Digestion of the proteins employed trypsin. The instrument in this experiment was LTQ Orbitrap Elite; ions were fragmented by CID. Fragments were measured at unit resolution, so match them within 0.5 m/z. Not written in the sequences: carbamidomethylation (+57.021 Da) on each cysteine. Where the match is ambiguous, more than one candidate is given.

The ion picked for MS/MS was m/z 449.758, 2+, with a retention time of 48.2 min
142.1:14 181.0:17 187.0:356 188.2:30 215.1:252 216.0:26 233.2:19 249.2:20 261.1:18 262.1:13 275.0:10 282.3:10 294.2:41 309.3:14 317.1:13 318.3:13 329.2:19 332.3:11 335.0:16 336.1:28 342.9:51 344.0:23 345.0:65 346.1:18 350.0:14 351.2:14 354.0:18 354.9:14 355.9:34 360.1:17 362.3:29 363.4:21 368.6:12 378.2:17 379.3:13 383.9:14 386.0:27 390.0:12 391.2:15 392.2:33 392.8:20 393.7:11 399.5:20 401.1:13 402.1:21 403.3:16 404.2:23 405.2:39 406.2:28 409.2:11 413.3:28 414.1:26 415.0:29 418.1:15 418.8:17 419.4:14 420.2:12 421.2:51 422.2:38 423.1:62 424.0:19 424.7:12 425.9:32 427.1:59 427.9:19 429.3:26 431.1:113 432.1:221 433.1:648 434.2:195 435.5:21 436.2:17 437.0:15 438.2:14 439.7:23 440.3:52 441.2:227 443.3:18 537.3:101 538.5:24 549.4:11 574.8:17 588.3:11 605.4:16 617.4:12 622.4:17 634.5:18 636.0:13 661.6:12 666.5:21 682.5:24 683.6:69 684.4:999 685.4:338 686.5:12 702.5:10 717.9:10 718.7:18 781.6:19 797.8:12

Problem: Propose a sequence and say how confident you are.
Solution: TLFNELR(+6) 99%

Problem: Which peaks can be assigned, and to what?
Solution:
187.0: a2
215.1: b2
294.2: y2
362.3: b3
405.2: y3-H2O
423.1: y3
424.0: y3 isotope
537.3: y4
538.5: y4 isotope
684.4: y5
685.4: y5 isotope

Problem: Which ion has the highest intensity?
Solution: That peak, m/z 684.4, is y5: the last 5 residues (FNELR), charge 1+.

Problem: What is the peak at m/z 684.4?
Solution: The peak at m/z 684.4 is assigned to y5, which represents the last 5 residues (FNELR), charge 1+.

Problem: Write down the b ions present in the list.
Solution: b2 and b3.

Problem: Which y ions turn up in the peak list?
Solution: y2, y3, y4 and y5.